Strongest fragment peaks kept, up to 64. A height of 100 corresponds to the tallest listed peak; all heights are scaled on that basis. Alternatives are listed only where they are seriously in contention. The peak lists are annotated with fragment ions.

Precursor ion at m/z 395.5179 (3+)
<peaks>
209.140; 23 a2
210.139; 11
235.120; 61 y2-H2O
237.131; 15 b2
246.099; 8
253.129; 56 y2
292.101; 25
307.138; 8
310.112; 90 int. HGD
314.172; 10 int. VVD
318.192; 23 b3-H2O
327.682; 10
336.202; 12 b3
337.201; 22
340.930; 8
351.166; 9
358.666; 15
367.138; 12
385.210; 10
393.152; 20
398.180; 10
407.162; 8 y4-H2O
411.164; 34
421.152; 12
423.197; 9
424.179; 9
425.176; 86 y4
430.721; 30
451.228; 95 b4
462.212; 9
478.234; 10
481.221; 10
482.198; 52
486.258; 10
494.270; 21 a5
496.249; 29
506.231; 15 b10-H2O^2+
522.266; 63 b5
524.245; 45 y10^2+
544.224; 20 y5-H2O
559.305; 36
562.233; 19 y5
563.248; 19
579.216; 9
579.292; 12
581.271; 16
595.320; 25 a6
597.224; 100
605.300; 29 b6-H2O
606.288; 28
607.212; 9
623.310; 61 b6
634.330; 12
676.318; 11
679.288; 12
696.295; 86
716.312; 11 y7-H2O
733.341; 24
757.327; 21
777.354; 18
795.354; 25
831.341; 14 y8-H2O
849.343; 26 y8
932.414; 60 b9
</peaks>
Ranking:
- HVVDATHGDPH (0.99)
PTMs: none | Elemental formula: C50H73N17O17 | Matched intensity: 52% | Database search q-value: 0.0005 | Source protein: Glutamyl endopeptidase (sspA, P0C1U8)

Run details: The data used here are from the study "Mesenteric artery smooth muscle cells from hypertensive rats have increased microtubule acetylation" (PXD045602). The sample comes from Rattus norvegicus. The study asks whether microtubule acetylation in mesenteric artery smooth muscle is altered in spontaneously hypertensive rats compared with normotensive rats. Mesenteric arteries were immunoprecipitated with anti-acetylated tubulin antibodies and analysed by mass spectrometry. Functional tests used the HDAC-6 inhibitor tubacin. The sample: material: mesenteric artery; extract: anti-acetylated tubulin immunoprecipitation, trypsin and Glu-C digest. Digestion of the proteins employed trypsin. Acquired on timsTOF Pro. Processing: isotope clusters collapsed and converted to charge 1; other peaks left as measured.